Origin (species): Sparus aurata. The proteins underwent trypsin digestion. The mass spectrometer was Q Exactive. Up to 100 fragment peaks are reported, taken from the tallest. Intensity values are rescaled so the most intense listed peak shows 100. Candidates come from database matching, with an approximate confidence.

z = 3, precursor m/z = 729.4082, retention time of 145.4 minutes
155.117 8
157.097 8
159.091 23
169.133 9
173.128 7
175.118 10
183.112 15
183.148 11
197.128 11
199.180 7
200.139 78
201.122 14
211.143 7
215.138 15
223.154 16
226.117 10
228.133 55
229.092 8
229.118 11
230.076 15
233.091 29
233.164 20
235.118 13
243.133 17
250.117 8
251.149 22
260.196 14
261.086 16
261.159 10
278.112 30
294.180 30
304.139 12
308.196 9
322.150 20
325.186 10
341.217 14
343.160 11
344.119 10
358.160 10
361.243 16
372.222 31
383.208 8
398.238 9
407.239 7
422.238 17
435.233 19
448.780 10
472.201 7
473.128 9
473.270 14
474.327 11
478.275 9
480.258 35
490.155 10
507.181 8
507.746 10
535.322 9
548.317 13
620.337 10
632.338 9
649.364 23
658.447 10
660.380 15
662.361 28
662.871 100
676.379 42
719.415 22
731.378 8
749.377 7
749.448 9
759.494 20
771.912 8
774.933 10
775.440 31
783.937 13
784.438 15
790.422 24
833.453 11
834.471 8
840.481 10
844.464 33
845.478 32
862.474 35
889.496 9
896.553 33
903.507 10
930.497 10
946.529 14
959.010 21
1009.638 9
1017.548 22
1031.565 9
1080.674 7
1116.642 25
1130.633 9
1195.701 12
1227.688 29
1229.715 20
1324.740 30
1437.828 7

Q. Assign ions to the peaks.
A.
157.097 a2
159.091 immonium W
294.180 y2
304.139 b3-H2O
308.196 PPL internal
322.150 b3
325.186 PLN internal
341.217 ILN internal
383.208 PVW internal
407.239 a4
422.238 PPLN internal
435.233 b4
478.275 HILN internal
480.258 y3
535.322 PPLNL internal
548.317 b5
649.364 PPLNLN internal
662.361 b6
662.871 y11^2+
676.379 y5
775.440 b7
790.422 y6
844.464 b8-H2O
862.474 b8
903.507 y7
1017.548 y8
1130.633 y9
1227.688 y10
1324.740 y11

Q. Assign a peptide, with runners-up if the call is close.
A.
#1 SPHILNLSPPLNLNPVWFK, probability 99%
Further peaks fit a co-eluting peptide: YNNDLELEDAIHTAILTLK [z=3] - y2 260.196, b2 278.112, y3 361.243, y4 474.327, b4 507.181, y6 658.447, y7 759.494, y8 896.553, y9 1009.638, y10 1080.674, y11 1195.701, y13 1437.828